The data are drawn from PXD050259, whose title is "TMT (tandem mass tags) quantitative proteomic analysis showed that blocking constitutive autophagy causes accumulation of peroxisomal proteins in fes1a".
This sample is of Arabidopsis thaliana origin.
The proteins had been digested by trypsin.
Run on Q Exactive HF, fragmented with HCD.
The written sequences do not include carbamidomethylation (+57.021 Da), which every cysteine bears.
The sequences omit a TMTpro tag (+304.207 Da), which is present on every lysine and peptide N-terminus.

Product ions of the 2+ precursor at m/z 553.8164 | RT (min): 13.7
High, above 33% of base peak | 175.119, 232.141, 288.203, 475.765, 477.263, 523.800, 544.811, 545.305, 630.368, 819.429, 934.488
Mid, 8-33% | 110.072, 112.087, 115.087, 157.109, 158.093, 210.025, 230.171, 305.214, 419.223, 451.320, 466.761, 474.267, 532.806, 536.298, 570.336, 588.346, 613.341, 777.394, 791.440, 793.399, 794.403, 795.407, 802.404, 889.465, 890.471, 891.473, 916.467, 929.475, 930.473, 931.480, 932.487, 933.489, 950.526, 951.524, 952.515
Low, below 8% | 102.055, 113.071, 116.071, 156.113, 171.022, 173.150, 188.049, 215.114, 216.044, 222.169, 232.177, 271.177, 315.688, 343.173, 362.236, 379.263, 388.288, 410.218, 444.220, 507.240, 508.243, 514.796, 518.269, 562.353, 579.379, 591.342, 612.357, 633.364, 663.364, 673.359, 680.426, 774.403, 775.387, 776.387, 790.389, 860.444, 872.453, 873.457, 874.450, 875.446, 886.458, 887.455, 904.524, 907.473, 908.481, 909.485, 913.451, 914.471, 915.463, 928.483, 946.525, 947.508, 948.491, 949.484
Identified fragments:
175.119  y1
288.203  y2
474.267  y4
630.368  y5
315.688  y5^2+
362.236  b1
477.263  b2
633.364  b3
819.429  b5
410.218  b5^2+
466.761  b6^2+
157.109  y1-18
158.093  y1-17
271.177  y2-17
612.357  y5-18
613.341  y5-17
673.359  b4-17
802.404  b5-17
544.811  p-18^2+
545.305  p-17^2+
343.173  internal RGE
102.055  imm(E)
112.087  imm(R-17)
305.214  cleaved tag
What it could be:
1. GDRGELR | 75%